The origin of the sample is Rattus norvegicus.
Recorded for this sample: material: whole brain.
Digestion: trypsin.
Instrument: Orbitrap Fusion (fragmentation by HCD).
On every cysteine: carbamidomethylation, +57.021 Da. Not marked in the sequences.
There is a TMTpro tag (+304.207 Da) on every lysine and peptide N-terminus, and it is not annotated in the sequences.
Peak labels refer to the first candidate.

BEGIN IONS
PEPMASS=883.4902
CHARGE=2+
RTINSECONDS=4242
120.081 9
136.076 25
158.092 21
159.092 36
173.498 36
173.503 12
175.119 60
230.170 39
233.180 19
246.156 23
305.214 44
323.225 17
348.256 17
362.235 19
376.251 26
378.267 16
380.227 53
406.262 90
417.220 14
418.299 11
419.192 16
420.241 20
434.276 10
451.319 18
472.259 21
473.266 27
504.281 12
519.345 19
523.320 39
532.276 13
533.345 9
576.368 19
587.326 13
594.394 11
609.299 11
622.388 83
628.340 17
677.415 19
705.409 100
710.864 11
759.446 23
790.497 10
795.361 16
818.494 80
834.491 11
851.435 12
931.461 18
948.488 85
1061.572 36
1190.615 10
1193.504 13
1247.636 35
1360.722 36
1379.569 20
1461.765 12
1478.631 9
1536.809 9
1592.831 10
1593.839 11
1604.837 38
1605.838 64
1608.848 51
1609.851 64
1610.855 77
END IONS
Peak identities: 705.41 b4, 406.26 b1, 948.49 y9, 818.49 b5, 175.12 y1, 305.21 cleaved tag, 1061.57 y10, 1360.72 y13, 1247.64 y12, 136.08 immonium Y, 158.09 y1-NH3, 576.37 b3, 519.35 b2, 677.42 a4, 931.46 y9-NH3, 419.19 int PTYG, 378.27 a1, 417.22 y4, 532.28 int PTYGL, 587.33 y6, 851.44 y8, 1190.62 y11, 790.50 a5
Proposed sequence: TLGEIPTYGLAGNR
Est. probability: 99%
Theoretical neutral mass: 1764.9695 Da
Mass error: -2.1 ppm
Source protein: U4/U6.U5 tri-snRNP-associated protein 1 (Sart1, Q5XIW8)
Taxon: Rattus norvegicus
Precursor neutral mass: 1764.966 Da
Order taken from the database: T7-Y8, G9-L10, A11-N13